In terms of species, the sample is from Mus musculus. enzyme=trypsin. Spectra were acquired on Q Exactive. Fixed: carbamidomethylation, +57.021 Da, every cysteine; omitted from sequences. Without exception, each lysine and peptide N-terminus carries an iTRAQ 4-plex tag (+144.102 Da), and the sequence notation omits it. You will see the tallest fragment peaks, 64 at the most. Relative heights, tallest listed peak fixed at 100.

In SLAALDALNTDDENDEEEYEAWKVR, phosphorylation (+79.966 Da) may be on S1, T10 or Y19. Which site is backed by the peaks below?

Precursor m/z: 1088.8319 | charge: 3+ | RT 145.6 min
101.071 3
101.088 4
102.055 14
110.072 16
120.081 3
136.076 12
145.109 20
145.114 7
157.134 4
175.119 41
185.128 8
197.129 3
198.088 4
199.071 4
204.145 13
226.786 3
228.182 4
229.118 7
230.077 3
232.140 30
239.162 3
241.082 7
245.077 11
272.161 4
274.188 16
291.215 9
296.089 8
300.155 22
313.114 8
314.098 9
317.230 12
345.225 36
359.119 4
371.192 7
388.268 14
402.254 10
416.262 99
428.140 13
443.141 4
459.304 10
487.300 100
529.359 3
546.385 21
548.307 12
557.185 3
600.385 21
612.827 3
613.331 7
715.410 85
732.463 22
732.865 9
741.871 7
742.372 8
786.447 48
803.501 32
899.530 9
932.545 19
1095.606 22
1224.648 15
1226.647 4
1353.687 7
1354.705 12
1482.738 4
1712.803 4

Localized to T10: SLAALDALNT(+79.97)DDENDEEEYEAWKVR. The modification must be on T10, not on S1, to fit b3 at 416.262, b4 at 487.300 and b6 at 715.410. The site that agrees with y7++ at 548.307, y7 at 1095.606 and y8 at 1224.648 is T10 and not Y19.

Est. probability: 99%
Peak annotations: b4 at 487.300 | b3 at 416.262 | b6 at 715.410 | b7 at 786.447 | y1 at 175.119 | b2 at 345.225 | y5 at 803.501 | b1 at 232.140 | y4 at 732.463 | y7 at 1095.606 | internal-ALD at 300.155 | b5 at 600.385 | y3 at 546.385 | cleaved tag at 145.109 | y6 at 932.545 | y2 at 274.188 | y8 at 1224.648 | immonium E at 102.055 | a3 at 388.268 | a1 at 204.145 | immonium Y at 136.076 | y7++ at 548.307 | a2 at 317.230 | internal-DE at 245.077 | y5++ at 402.254 | a4 at 459.304 | y10-H2O++ at 732.865 | b8 at 899.530 | internal-LA at 185.128 | y10++ isotope at 742.372 | y9 at 1353.687 | y10++ at 741.871 | internal-AALD at 371.192 | internal-LD at 229.118 | y10 at 1482.738 | internal-LA-CO at 157.134 | internal-DEN at 359.119 | y8++ at 612.827 | internal-ND at 230.077 | y3-NH3 at 529.359